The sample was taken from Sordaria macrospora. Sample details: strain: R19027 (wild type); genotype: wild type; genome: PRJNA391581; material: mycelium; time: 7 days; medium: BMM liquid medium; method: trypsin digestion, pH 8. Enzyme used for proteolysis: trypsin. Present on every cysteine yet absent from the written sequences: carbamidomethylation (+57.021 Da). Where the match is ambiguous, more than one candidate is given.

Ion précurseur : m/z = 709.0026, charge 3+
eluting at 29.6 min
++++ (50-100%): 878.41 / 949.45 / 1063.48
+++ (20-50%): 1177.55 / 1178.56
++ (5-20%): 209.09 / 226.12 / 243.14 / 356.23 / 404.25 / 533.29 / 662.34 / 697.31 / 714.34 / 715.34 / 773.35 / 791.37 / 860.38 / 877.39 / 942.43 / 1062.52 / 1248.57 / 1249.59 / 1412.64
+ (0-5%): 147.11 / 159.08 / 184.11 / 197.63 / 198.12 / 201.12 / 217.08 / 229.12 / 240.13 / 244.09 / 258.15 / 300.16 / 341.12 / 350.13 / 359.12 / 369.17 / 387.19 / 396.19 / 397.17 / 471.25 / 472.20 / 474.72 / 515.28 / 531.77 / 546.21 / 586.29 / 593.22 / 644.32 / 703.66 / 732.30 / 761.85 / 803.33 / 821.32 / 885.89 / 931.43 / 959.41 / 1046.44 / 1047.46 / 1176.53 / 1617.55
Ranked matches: {"NKLDDQYADLASEEEKEK": "99%"}
Modifications: none
Formula: C89H141N23O37
Precursor neutral mass: 2123.986 Da
Interpreted peaks: 147.11 (y(1)+) | 159.08 (int AS) | 201.12 (int LD-CO) | 217.08 (int SE) | 226.12 (b(2)-NH3+) | 229.12 (int LD) | 243.14 (b(2)+) | 244.09 (int DQ) | 258.15 (y(2)-H2O+) | 300.16 (int ADL) | 350.13 (int YAD) | 356.23 (b(3)+) | 359.12 (int DDQ) | 387.19 (y(6)-H2O++) | 396.19 (y(6)++) | 404.25 (y(3)+) | 471.25 (b(4)+) | 474.72 (b(8)++) | 515.28 (y(4)-H2O+) | 531.77 (y(9)++) | 533.29 (y(4)+) | 586.29 (b(5)+) | 644.32 (y(5)-H2O+) | 662.34 (y(5)+) | 697.31 (b(6)-NH3+) | 714.34 (b(6)+) | 761.85 (y(13)-NH3++) | 791.37 (y(6)+) | 860.38 (b(7)-NH3+) | 877.39 (b(7)+) | 878.41 (y(7)+) | 931.43 (b(8)-NH3+) | 949.45 (y(8)+) | 1046.44 (b(9)-NH3+) | 1062.52 (y(9)+) | 1063.48 (b(9)+) | 1176.53 (b(10)+) | 1177.55 (y(10)+) | 1178.56 (y(10)+ 13C) | 1248.57 (y(11)+)